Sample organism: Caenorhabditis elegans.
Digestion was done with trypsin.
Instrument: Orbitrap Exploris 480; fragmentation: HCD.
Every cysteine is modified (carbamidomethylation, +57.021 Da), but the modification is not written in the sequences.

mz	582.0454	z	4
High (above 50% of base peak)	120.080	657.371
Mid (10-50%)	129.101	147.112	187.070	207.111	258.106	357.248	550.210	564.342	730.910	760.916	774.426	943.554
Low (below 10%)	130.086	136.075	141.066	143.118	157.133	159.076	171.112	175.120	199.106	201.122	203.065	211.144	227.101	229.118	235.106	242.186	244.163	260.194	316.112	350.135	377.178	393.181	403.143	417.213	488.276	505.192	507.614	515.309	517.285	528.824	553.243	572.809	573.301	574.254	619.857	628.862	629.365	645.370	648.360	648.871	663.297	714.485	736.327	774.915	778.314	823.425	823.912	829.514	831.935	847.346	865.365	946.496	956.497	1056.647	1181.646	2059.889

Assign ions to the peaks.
[(147.112, "y(1) +K"), (260.194, "y(2) +L"), (357.248, "y(3) +P"), (714.485, "y(6) +TKK"), (829.514, "y(7) +D"), (943.554, "y(8) +N"), (1056.647, "y(9) +L"), (528.824, "y(9)²⁺"), (564.342, "y(10)²⁺ +A"), (628.862, "y(11)²⁺ +E"), (657.371, "y(12)²⁺ +G"), (730.910, "y(13)²⁺ +F"), (774.426, "y(14)²⁺ +S"), (831.935, "y(15)²⁺ +D"), (235.106, "b(2) +FS"), (350.135, "b(3) +D"), (550.210, "b(5) +AE"), (663.297, "b(6) +I"), (778.314, "b(7) +D"), (865.365, "b(8) +S"), (129.101, "y(1)-H2O"), (130.086, "y(1)-NH3"), (242.186, "y(2)-H2O"), (619.857, "y(11)-H2O²⁺"), (648.360, "y(12)-H2O²⁺"), (648.871, "y(12)-NH3²⁺"), (823.425, "y(15)-NH3²⁺"), (847.346, "b(8)-H2O"), (207.111, "a(2)"), (159.076, "int. DA-CO"), (187.070, "int. DA"), (201.122, "int. ID-CO"), (203.065, "int. SD"), (211.144, "int. PL"), (229.118, "int. ID"), (258.106, "int. GEA"), (316.112, "int. DAE"), (403.143, "int. SDAE"), (120.080, "immonium F"), (629.365, "y(11)²⁺ M+1")]

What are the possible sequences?
#1 FSDAEIDSFGEALNDTKKPLK, secure

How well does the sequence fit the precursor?
theoretical_mz=582.0457; error=-0.5 ppm.

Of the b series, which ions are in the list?
b2, b3, b5, b6, b7 and b8.

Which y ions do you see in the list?
y1, y2, y3, y6, y7, y8, y9, y10, y11, y12, y13, y14 and y15.